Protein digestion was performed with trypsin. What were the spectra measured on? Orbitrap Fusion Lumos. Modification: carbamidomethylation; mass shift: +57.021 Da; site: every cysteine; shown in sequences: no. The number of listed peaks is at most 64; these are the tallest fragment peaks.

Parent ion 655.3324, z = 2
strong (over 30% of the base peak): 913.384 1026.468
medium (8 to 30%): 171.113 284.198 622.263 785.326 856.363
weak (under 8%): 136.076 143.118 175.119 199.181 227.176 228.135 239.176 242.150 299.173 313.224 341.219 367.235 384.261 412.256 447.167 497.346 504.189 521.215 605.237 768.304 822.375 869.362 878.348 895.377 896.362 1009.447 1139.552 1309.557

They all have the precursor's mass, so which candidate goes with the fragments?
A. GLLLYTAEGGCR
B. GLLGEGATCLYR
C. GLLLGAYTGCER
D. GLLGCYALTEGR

C, GLLLGAYTGCER.

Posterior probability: 0.99
Fragment assignments: 136.08 imm. Y | 143.12 a2 | 171.11 b2 | 175.12 y1 | 199.18 internal LL-28 | 227.18 internal LL | 242.15 internal LGA | 284.20 b3 | 447.17 y3-17 | 504.19 y4-17 | 521.22 y4 | 605.24 y5-17 | 622.26 y5 | 768.30 y6-17 | 785.33 y6 | 856.36 y7 | 895.38 y8-18 | 896.36 y8-17 | 913.38 y8 | 1009.45 y9-17 | 1026.47 y9 | 1139.55 y10